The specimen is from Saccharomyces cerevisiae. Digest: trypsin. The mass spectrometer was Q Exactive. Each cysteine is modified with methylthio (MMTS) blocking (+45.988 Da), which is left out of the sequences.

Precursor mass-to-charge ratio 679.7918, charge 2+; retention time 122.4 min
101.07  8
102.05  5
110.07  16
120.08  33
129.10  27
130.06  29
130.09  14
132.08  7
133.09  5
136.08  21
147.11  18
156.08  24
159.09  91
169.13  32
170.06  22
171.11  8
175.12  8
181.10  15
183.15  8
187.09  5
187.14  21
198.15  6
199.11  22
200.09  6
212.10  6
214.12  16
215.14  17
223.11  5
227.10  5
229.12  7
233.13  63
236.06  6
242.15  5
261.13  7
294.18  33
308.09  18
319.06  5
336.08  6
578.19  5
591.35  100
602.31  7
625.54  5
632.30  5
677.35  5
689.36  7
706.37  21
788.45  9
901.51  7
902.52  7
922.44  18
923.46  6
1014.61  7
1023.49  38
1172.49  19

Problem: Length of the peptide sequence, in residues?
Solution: 11 amino acid residues.

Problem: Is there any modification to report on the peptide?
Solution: Nope.

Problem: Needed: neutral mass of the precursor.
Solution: 1357.569 Da; that is (m/z − 1.00728) times 2.

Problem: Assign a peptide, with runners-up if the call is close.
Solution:
  WCTSEDPSLFK - 0.99

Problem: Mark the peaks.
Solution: {"102.05": "imm E", "120.08": "imm F", "129.10": "y1-H2O+", "130.09": "y1-NH3+", "147.11": "y1+", "159.09": "imm W", "294.18": "y2+", "308.09": "a2+", "336.08": "b2+", "591.35": "y5+", "689.36": "y6-NH3+", "706.37": "y6+", "922.44": "y8+", "1023.49": "y9+", "1172.49": "y10+"}

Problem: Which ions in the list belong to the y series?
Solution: y1, y2, y5, y6, y8, y9 and y10.

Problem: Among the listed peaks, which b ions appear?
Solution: b2.

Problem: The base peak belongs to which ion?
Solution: m/z 591.35 is labelled y5+, which refers to the last 5 residues (PSLFK), charge 1+.